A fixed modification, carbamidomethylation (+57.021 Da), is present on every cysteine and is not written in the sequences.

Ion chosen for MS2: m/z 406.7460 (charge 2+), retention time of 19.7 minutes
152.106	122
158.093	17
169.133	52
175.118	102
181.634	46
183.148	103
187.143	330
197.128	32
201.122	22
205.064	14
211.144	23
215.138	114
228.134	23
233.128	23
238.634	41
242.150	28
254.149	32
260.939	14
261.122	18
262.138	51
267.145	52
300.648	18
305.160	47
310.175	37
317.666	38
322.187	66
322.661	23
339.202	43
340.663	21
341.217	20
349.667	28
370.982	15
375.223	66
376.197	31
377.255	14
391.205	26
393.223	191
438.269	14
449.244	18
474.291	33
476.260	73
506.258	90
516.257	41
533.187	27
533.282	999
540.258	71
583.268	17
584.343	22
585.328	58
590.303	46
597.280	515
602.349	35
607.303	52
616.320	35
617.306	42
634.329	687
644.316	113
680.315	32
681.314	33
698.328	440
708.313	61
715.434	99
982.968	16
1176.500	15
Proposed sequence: PLQVLDK, probability 80%; or anything else, probability 20%
Observed mass: 811.477 Da
Peak labels: a2+ (183.148), b2+ (211.144), y2+ (262.138), b3+ (339.202), y3+ (375.223), b4+ (438.269), y4+ (474.291), y5-H2O+ (584.343), y5-NH3+ (585.328), y5+ (602.349), y6+ (715.434)

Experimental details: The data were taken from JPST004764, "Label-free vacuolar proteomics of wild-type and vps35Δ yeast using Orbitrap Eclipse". The sample was sourced from Saccharomyces cerevisiae. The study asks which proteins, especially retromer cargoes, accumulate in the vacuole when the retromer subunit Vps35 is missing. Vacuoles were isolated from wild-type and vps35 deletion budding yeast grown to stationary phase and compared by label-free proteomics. Recorded for this sample: strain: BY4741; material: isolated vacuoles; genotype: vps35 deletion; time: stationary phase. The peptides result from digestion with trypsin. MS instrument: Orbitrap Eclipse | fragmentation: HCD.